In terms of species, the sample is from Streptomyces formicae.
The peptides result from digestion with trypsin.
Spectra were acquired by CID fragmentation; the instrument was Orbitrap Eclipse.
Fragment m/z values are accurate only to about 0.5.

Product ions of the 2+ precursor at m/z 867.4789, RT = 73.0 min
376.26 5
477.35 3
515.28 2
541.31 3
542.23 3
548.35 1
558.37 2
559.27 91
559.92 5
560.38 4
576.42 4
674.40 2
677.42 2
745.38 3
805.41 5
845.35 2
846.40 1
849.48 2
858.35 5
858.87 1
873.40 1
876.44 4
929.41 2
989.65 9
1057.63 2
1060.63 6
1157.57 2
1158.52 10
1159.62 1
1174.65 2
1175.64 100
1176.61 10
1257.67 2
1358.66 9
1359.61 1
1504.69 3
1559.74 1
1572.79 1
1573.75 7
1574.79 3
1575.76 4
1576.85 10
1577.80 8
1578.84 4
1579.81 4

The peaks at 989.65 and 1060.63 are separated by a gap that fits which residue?
Delta = 70.98; match: alanine (A) (residue mass 71.04).

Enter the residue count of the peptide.
13 amino acid residues.

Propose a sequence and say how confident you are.
* [TMTpro]-ATVTQALADPTWR [99%]

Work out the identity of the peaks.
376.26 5 b1
477.35 3 b2
515.28 2 unknown
541.31 3 y4-H2O
542.23 3 unknown
548.35 1 a3
558.37 2 b3-H2O
559.27 91 y4
559.92 5 unknown
560.38 4 unknown
576.42 4 b3
674.40 2 y5
677.42 2 b4
745.38 3 y6
805.41 5 b5
845.35 2 unknown
846.40 1 unknown
849.48 2 unknown
858.35 5 unknown
858.87 1 unknown
873.40 1 unknown
876.44 4 b6
929.41 2 unknown
989.65 9 b7
1057.63 2 y9
1060.63 6 b8
1157.57 2 b9-H2O
1158.52 10 y10
1159.62 1 y10 iso1
1174.65 2 unknown
1175.64 100 b9
1176.61 10 b9 iso1
1257.67 2 y11
1358.66 9 y12
1359.61 1 y12 iso1
1504.69 3 unknown
1559.74 1 b12
1572.79 1 unknown
1573.75 7 unknown
1574.79 3 unknown
1575.76 4 unknown
1576.85 10 unknown
1577.80 8 unknown
1578.84 4 unknown
1579.81 4 unknown